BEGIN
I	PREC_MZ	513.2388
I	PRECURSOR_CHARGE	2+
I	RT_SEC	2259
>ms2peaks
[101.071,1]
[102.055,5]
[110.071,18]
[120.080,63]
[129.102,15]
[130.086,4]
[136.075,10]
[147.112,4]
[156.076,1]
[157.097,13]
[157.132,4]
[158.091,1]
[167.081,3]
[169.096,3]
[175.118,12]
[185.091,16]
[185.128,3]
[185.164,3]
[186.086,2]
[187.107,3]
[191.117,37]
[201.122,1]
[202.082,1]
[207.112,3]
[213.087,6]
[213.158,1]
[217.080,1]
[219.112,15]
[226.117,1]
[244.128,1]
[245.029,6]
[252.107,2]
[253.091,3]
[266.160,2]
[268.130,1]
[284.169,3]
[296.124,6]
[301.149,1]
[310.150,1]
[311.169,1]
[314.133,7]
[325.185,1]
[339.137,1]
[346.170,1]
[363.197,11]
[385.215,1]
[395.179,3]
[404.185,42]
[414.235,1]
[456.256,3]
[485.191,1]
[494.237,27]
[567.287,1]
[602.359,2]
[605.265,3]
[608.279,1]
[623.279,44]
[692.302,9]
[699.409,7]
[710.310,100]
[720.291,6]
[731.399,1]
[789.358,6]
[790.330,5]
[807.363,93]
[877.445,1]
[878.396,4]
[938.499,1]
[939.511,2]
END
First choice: FAPSEMSTR, probability 0.99
Elemental formula: C43H68N12O15S
Calculated mass: 1024.4648 Da
Precursor mass error: -1.7 ppm
Share of listed intensity explained: 80%
Bonds covered: 7 of 8
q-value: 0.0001
From protein: 2,4-dienoyl-CoA reductase (VC_1993, Q9KQK5)
Organism: Vibrio cholerae
Neutral mass: 1024.463 Da
Residues the ladder does not order: S7-T8
Fragment assignments:
710.310 → y(6)
807.363 → y(7)
120.080 → immonium F
623.279 → y(5)
404.185 → y(7)++
191.117 → a(2)
494.237 → y(4)
185.091 → internal-PS
219.112 → b(2)
157.097 → internal-PS-CO
175.118 → y(1)
363.197 → y(3)
692.302 → y(6)-H2O
314.133 → internal-PSE
296.124 → internal-PSE-H2O
789.358 → y(7)-H2O
790.330 → y(7)-NH3
102.055 → immonium E
878.396 → y(8)
395.179 → y(7)-H2O++
167.081 → internal-PS-H2O
605.265 → y(5)-H2O
169.096 → internal-AP
346.170 → y(3)-NH3
217.080 → internal-SE
158.091 → y(1)-NH3

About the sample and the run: The analysed material came from Vibrio cholerae O1 biovar El Tor str. N16961. Experimental condition: material: cell lysate immunoprecipitate; genotype: wild type with SPA-tagged vcdP over-expression plasmid; treatment: anti-FLAG pull-down; medium: LB; time: mid-log phase. The protein sample was treated with trypsin for digestion. MS/MS on Q Exactive Plus, fragmentation by HCD.